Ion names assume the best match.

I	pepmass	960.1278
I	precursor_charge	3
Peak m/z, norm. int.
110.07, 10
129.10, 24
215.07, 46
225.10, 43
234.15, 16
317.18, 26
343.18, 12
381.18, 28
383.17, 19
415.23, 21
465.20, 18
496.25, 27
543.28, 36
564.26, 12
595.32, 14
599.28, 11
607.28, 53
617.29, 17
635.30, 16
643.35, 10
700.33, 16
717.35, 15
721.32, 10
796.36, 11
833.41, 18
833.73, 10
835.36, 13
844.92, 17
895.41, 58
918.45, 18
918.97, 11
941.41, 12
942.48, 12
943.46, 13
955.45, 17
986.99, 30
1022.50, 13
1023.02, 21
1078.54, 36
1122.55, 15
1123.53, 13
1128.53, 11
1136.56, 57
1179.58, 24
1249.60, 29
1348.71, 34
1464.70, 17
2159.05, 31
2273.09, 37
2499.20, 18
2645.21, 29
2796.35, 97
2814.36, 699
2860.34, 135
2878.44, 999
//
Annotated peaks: 234.15 y2 +SK | 381.18 y3 +M[Oxidation] | 607.28 y5 +PE | 721.32 y6 +N | 835.36 y7 +N | 717.35 b6 | 1348.71 b11 | 844.92 b15++ | 918.45 b16++ +F | 986.99 b17++ +H | 1022.50 b18++ +A | 1136.56 b20++ +NN | 1249.60 b22++ +PE | 2645.21 b23 +M[Oxidation] | 129.10 y1-H2O | 317.18 y3-CH4SO | 543.28 y5-CH4SO | 496.25 b4-NH3 | 700.33 b6-NH3 | 110.07 imm. H
Rank 1: RLENFGFIQSRPGGEFHANNPEM[Oxidation]SK
ID confidence: probable
Elemental formula: C125H188N38O39S
Calculated monoisotopic mass: 2877.3617 Da
Intensity explained: 16%
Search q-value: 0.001
Taxon: Brachypodium distachyon
Order taken from the database: R1-G6, F7-R11, P12-E15, P21-E22, S24-K25

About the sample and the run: organism=Brachypodium distachyon. Recorded for this sample: material: leaf; health: healthy; extract: co-immunoprecipitation eluate, in-gel trypsin digest. The sample was digested using trypsin. Instrument | Q Exactive HF. Note that fragments of known charge are reported as if singly charged.